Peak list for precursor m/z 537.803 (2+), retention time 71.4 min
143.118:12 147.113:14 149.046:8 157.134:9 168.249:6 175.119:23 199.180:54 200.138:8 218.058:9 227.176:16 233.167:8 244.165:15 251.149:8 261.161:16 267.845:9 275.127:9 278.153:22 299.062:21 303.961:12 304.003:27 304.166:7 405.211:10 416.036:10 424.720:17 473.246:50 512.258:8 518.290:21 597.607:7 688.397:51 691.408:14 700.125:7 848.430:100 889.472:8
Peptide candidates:
1) LLC[+57.0215]GLLTER (0.99)
Mods: carbamidomethylation on C3
Calculated monoisotopic mass: 1073.5903 Da
Matched intensity: 50%
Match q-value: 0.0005
Residues whose order the peaks leave open: G4-L5
Matched peaks:
y1 175.119
y2 304.166
y3 405.211
y4 518.290
y6 688.397
y7 848.430
y7²⁺ 424.720
b2 227.176
a2 199.180
internal-C[+57.0215]G 218.058

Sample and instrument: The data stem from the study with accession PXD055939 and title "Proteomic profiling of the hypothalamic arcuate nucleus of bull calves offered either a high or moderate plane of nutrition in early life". Sample organism: Bos taurus. Sample conditions: material: hypothalamic arcuate nucleus. Protein cleavage by trypsin. Fragment spectra were generated by HCD and measured on Q Exactive HF.